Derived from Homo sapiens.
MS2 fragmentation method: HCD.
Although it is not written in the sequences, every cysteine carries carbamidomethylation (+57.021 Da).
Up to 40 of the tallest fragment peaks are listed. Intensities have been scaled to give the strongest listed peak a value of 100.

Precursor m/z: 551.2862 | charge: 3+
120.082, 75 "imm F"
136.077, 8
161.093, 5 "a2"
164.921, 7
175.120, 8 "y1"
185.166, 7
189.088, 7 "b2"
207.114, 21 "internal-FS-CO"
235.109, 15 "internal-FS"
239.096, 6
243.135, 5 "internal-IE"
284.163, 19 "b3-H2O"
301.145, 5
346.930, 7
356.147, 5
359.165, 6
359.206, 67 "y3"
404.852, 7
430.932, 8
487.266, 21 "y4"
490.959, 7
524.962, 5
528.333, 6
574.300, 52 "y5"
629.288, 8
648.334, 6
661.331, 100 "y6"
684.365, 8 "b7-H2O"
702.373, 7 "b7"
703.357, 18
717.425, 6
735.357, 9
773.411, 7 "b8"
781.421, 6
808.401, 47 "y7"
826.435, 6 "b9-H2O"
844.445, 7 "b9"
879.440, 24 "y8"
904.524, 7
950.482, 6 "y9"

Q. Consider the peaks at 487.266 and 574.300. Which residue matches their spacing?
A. A residue mass of 87.032, that of serine (S), matches the observed gap of 87.034.

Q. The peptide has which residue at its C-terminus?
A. R, that is, arginine.

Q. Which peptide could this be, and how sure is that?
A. TSLIESAAAFSSQPSR [99%]

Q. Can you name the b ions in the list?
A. b2, b7, b8 and b9.